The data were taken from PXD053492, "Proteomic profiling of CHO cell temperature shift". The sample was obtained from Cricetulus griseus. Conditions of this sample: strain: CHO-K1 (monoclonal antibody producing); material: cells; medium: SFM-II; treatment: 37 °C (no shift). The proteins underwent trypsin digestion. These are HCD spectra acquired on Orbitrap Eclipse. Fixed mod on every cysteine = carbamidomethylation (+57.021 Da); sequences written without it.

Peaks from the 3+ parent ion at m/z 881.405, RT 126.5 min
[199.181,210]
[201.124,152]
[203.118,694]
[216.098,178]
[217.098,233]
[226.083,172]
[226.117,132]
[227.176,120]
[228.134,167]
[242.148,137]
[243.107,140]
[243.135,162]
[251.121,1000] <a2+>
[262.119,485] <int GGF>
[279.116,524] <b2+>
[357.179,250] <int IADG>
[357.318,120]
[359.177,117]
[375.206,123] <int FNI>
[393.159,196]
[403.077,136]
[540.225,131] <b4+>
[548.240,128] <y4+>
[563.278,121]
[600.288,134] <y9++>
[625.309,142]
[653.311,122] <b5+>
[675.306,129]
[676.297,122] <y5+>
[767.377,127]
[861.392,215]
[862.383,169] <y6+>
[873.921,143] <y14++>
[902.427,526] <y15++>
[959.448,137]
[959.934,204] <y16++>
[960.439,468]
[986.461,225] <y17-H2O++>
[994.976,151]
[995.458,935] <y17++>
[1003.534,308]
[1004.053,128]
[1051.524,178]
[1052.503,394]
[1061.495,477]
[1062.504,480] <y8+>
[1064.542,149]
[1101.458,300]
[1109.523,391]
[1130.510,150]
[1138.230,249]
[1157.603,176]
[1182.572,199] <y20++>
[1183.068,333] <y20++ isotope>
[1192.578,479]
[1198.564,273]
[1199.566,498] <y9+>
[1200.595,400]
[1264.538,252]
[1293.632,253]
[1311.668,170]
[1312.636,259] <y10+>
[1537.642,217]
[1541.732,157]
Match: FMFNIADGGFTELHSLWQN(deam)EER
Certainty: 90%
Not ruled out: nothing close
PTMs: deamidation on N19 | Formula: C119H168N30O37S | Calculated mass: 2641.1907 Da | Cleavages seen: 12 of 21 | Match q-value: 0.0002 | Measured neutral mass: 2641.193 Da